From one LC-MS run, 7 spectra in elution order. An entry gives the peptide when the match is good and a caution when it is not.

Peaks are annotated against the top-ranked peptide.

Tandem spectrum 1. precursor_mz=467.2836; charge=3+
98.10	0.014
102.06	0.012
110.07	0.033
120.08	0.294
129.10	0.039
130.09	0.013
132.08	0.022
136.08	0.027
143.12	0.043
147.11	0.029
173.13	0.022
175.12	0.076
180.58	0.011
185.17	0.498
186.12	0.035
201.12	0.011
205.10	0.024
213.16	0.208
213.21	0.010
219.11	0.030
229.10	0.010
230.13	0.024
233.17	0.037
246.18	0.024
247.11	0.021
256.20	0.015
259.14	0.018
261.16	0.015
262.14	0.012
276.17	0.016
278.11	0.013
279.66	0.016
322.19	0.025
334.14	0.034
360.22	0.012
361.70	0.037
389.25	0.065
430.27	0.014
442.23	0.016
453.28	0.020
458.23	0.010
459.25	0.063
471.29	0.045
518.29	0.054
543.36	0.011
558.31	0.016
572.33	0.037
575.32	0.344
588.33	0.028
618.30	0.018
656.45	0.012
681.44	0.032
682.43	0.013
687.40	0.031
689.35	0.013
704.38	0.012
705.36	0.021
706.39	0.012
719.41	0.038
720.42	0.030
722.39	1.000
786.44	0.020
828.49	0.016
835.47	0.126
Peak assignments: Imm-H (110.07) | Imm-F (120.08) | y(1) (175.12) | y(3)++ (230.13) | b(5)-NH3++ (276.17) | y(2) (322.19) | b(4)-H2O (453.28) | y(3) (459.25) | b(4) (471.29) | y(4) (572.33) | b(6) (681.44) | y(5) (719.41) | b(7) (828.49)
Matches:
1. K[+14.0157]QVTPLFIHFR, 60%
2. another sequence or form, 40%
Observed mass: 1398.829 Da

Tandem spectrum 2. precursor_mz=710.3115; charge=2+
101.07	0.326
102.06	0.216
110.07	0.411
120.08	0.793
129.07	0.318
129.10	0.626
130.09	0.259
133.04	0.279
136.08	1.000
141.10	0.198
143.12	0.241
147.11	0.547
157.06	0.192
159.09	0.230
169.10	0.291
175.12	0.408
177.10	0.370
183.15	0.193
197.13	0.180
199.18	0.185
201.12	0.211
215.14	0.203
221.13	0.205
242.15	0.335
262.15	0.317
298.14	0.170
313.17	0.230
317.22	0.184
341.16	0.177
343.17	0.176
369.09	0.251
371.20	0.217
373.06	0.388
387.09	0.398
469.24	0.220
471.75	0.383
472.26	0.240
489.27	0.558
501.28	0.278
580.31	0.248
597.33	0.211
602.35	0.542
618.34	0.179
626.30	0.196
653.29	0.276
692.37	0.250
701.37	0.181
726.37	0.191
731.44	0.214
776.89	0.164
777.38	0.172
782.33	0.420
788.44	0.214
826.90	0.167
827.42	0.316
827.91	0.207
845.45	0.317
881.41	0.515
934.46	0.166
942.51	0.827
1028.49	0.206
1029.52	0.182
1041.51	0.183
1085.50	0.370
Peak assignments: y(1)-H2O (129.10) | y(1)-NH3 (130.09) | Imm-C(cam) (133.04) | y(1) (147.11) | Imm-W (159.09) | y(3) (317.22) | int(PGW) (341.16) | b(3)-H2O (373.06) | y(9)++ (471.75) | y(5) (489.27) | y(6) (602.35) | int(PGWIGD) (626.30) | y(7) (788.44) | y(8) (845.45) | y(9) (942.51) | y(10) (1029.52)
Matches:
1. C[+39.9949]SC[+57.0215]SPGWIGDGIK, 75%
2. another sequence or form, 25%
Observed mass: 1418.608 Da

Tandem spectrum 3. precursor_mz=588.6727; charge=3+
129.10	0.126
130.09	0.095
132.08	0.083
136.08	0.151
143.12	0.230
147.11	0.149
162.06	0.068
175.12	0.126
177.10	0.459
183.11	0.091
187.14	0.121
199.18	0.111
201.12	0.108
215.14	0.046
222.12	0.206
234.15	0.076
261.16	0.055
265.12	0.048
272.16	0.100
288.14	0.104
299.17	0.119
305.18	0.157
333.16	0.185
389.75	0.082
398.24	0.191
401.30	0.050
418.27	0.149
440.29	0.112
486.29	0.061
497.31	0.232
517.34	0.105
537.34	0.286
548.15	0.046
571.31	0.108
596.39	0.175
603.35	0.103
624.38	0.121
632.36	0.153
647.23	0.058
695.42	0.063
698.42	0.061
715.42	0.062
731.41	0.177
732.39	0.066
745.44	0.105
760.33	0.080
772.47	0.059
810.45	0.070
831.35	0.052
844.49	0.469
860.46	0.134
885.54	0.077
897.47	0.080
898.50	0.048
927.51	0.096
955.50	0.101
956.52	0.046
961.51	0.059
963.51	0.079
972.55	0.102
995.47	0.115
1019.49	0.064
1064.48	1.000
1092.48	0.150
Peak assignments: y(1)-H2O (129.10) | y(1)-NH3 (130.09) | a(1) (143.12) | y(1) (147.11) | int(LSA) (272.16) | b(2) (299.17) | b(3) (398.24) | y(4) (440.29) | b(4) (497.31) | y(5) (537.34) | b(5) (596.39) | y(6) (624.38) | y(7) (695.42) | y(8) (810.45) | y(9) (897.47)
Matches:
1. [+57.0215]-IQVVVLSASDASPPPVK, 75%
2. another sequence or form, 25%
Observed mass: 1762.996 Da

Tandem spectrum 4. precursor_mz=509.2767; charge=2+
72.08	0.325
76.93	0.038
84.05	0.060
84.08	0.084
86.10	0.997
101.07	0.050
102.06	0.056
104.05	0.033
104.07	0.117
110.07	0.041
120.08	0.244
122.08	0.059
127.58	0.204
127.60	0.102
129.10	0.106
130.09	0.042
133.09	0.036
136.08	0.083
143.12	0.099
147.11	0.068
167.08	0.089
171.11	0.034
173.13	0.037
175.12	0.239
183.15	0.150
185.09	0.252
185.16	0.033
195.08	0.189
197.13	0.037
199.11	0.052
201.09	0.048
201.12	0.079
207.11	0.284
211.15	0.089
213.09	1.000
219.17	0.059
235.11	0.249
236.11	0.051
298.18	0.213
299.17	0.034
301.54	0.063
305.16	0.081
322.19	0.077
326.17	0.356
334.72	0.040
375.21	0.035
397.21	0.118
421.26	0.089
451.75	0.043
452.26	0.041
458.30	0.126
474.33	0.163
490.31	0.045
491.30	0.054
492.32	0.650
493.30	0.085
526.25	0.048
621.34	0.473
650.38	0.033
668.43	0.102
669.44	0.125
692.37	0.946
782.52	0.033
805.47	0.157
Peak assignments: Imm-V (72.08) | Imm-E-H2O (84.05) | Imm-L/I (86.10) | Imm-E (102.06) | Imm-F (120.08) | int(AV-CO) (143.12) | int(AV) (171.11) | y(1) (175.12) | int(PI-CO) (183.15) | a(2) (185.09) | b(2)-H2O (195.08) | int(AE) (201.09) | int(PI) (211.15) | b(2) (213.09) | a(3) (298.18) | y(2)-NH3 (305.16) | y(2) (322.19) | b(3) (326.17) | b(4) (397.21) | y(3) (421.26) | y(8)++ (451.75) | b(5) (526.25) | y(5) (621.34) | y(6) (692.37) | y(7) (805.47)
Matches:
1. [+27.9949]-SPIAEAVFR, 90%
Share of listed intensity explained: 64% | Observed mass: 1016.539 Da

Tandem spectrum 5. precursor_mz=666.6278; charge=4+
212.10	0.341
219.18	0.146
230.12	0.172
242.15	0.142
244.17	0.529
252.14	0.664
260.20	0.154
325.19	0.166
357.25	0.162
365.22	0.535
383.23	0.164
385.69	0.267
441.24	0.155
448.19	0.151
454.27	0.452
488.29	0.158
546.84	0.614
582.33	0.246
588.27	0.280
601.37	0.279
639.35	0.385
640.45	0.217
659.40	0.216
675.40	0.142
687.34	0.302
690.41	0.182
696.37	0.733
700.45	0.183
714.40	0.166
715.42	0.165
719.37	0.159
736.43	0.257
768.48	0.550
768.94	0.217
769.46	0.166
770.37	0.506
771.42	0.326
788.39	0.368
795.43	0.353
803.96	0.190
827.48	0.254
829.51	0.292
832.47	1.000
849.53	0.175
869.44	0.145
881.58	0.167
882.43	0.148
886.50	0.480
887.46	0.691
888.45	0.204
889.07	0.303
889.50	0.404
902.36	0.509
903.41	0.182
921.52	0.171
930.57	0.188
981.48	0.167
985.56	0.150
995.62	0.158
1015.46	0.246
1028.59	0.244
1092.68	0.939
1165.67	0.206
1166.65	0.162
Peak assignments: int(IGA) (242.15) | y(2) (260.20) | b(7)-H2O++ (385.69) | b(5) (588.27) | b(6) (687.34) | y(13)++ (690.41) | y(7) (715.42) | b(7)-H2O (770.37) | b(7) (788.39) | y(16)++ (803.96) | y(17)++ (832.47) | b(8)-H2O (869.44) | b(8) (887.46) | y(10) (1028.59) | y(11) (1165.67)
Matches:
1. SK[+14.0157]DDQVTVIGAGVTLHEALAAAELLK, 25%
2. SKD[+14.0157]DQVTVIGAGVTLHEALAAAELLK, 5%
3. SKDD[+14.0157]QVTVIGAGVTLHEALAAAELLK, 5%
4. another sequence or form, 65%
Observed mass: 2662.482 Da

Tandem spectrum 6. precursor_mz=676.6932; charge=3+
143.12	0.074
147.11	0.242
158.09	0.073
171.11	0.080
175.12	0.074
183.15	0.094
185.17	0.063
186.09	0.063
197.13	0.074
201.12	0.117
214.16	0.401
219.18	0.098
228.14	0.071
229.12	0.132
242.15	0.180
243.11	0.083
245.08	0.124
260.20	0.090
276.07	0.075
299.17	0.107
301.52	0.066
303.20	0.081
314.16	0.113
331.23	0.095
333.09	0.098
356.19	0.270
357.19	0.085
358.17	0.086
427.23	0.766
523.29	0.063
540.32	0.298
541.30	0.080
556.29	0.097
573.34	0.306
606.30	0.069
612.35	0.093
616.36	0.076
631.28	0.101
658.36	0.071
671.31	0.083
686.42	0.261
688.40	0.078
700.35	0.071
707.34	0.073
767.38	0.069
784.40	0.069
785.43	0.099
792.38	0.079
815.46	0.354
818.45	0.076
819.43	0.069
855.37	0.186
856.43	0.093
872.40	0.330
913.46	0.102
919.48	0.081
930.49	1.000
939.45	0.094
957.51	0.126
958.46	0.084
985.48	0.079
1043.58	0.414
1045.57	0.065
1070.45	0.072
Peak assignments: int(GL-CO) (143.12) | y(1) (147.11) | int(NA-CO) (158.09) | int(GL) (171.11) | int(NA) (186.09) | int(ID-CO) (201.12) | a(2) (214.16) | int(LN) (228.14) | int(ID) (229.12) | b(2) (242.15) | int(DE) (245.08) | y(2) (260.20) | int(C[+57.0215]D) (276.07) | int(LNA) (299.17) | y(3) (331.23) | int(C[+57.0215]DG) (333.09) | b(3) (356.19) | b(4) (427.23) | b(5)-NH3 (523.29) | b(5) (540.32) | y(5) (573.34) | y(6) (686.42) | b(6) (700.35) | y(7) (815.46) | b(8)-NH3 (855.37) | b(8) (872.40) | y(8)-NH3 (913.46) | y(8) (930.49) | b(9) (985.48) | y(9) (1043.58)
Matches:
1. [+57.0215]-ALNALC[+57.0215]DGLIDELNQALK, 70%
2. another sequence or form, 30%
Observed mass: 2027.058 Da

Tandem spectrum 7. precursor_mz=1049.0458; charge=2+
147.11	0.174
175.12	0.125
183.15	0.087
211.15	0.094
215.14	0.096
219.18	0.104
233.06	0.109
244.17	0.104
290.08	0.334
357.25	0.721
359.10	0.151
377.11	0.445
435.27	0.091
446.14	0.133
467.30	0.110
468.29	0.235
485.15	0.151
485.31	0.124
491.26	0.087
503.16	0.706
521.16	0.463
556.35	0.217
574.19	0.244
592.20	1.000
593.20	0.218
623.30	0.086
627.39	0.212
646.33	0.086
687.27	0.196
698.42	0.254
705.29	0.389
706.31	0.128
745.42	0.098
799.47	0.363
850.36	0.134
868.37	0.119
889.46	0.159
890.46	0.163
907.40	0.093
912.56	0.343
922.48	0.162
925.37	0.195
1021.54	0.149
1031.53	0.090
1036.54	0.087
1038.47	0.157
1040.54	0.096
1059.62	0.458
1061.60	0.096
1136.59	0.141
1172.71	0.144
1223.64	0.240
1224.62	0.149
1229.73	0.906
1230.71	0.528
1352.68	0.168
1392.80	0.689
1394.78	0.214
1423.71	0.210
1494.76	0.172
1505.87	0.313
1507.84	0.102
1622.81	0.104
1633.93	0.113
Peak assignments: y(1) (147.11) | int(PL-CO) (183.15) | int(PL) (211.15) | int(LT) (215.14) | b(2) (233.06) | b(3) (290.08) | y(3) (357.25) | b(4)-H2O (359.10) | b(4) (377.11) | b(5)-H2O (446.14) | y(4)-H2O (467.30) | y(4)-NH3 (468.29) | y(4) (485.31) | b(6)-H2O (503.16) | b(6) (521.16) | y(5) (556.35) | b(7)-H2O (574.19) | b(7) (592.20) | y(6) (627.39) | b(8)-H2O (687.27) | y(7) (698.42) | b(8) (705.29) | y(8) (799.47) | b(9) (868.37) | y(9) (912.56) | b(10) (925.37) | b(11) (1038.47) | prec-NH3++ (1040.54) | y(10) (1059.62) | y(11) (1172.71) | y(12) (1229.73) | y(13) (1392.80) | y(14) (1505.87) | y(16) (1633.93)
Matches:
1. [+27.9949]-M[+15.9949]GGSSGALYGLFLTAAAQPLK, 85%
2. another sequence or form, 15%
Share of listed intensity explained: 70% | Observed mass: 2096.077 Da

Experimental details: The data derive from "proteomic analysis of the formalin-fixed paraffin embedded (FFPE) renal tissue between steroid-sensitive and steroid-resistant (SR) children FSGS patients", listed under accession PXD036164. The sample comes from Homo sapiens. Experimental condition: material: kidney biopsy, formalin-fixed paraffin-embedded; clinical group: focal segmental glomerulosclerosis (children). The digesting enzyme was trypsin. Instrument used: Q Exactive HF. Fragmentation used: HCD.